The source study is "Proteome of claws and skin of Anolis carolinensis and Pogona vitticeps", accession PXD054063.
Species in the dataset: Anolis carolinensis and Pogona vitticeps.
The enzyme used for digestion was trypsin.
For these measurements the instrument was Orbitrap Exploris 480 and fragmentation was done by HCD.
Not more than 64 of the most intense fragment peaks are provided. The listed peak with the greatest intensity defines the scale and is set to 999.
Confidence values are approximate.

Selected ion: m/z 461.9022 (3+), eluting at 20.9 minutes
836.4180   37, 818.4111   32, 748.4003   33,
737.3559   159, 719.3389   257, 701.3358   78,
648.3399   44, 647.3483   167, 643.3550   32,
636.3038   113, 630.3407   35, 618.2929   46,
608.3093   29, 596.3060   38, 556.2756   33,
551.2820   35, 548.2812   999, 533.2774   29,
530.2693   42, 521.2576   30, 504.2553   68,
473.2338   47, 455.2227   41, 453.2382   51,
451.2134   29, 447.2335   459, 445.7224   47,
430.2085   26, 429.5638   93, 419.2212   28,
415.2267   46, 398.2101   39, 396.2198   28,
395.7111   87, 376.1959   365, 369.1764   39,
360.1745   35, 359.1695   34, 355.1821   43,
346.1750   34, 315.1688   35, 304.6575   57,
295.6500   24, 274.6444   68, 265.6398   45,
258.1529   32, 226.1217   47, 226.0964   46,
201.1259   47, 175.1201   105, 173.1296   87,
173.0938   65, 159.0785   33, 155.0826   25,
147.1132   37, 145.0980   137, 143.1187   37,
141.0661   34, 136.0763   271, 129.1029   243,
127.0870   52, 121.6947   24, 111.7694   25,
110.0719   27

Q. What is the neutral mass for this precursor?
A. 1382.685 Da, which is the difference m/z − 1.00728 multiplied by 3.

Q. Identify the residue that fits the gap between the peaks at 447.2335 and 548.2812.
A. A difference of 101.0477 is observed; it matches threonine (T), residue mass 101.0477.

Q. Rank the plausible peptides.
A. {"ADKGTYTVTASNR": "99%"}

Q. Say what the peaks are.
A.
136.0763	immonium Y
145.0980	internal TA-CO
155.0826	internal TA-H2O
159.0785	a2
173.0938	internal TA
173.1296	internal TV-CO
175.1201	y1
201.1259	internal TV
265.6398	y5-H2O²⁺
274.6444	y5²⁺
315.1688	b3
359.1695	y3-NH3
360.1745	b7-H2O²⁺
369.1764	b7²⁺
376.1959	y3
430.2085	y4-NH3
447.2335	y4
455.2227	b5-H2O
473.2338	b5
530.2693	y5-H2O
548.2812	y5
608.3093	a6
618.2929	b6-H2O
636.3038	b6
647.3483	y6
719.3389	b7-H2O
737.3559	b7
748.4003	y7
818.4111	b8-H2O
836.4180	b8

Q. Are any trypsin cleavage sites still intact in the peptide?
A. 1, C-terminal to K3.